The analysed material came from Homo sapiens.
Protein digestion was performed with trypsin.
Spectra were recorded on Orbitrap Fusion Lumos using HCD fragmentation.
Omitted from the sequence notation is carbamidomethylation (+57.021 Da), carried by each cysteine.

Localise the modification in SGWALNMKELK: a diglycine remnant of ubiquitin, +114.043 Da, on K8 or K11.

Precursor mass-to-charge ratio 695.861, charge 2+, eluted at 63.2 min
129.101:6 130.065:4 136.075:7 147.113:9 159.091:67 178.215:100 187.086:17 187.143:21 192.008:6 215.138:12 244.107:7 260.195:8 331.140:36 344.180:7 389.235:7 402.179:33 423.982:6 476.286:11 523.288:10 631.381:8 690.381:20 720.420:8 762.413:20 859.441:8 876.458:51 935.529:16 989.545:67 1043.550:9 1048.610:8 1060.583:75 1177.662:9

The fragment evidence, y1 at 147.113, y2 at 260.195 and y3 at 389.235, agrees with K8 but not with K11. It is on K8, making the peptide SGWALNMK(gg)ELK.

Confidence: 99%
Interpreted peaks: 129.101 = y1-H2O, 147.113 = y1, 159.091 = immonium W, 244.107 = int GW, 260.195 = y2, 331.140 = b3, 389.235 = y3, 402.179 = b4, 631.381 = y4, 762.413 = y5, 859.441 = y6-NH3, 876.458 = y6, 989.545 = y7, 1043.550 = y8-NH3, 1060.583 = y8